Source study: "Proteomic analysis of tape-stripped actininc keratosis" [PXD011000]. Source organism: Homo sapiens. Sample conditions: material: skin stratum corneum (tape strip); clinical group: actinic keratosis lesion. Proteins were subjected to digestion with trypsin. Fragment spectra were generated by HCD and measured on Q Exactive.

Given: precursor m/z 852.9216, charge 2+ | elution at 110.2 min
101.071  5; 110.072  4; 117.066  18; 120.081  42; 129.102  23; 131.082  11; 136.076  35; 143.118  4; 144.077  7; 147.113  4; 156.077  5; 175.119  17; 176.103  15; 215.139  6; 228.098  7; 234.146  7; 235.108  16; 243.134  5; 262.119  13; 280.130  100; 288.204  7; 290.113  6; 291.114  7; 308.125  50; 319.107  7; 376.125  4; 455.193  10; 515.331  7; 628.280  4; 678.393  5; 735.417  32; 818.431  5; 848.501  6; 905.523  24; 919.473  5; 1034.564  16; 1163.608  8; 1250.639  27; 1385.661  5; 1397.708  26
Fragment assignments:
- a2, 280.130
- b2, 308.125
- immonium F, 120.081
- immonium Y, 136.076
- y6, 735.417
- y11, 1250.639
- y12, 1397.708
- y8, 905.523
- a1, 117.066
- y1, 175.119
- internal-FS, 235.108
- y9, 1034.564
- b3, 455.193
- y10, 1163.608
- y2, 288.204
- y4, 515.331
- b2-18, 290.113
- y7, 848.501
- y5, 678.393
Assignment: (+57.02)-SYFSEEGIGYNIIR (very low)
Measured neutral mass: 1703.829 Da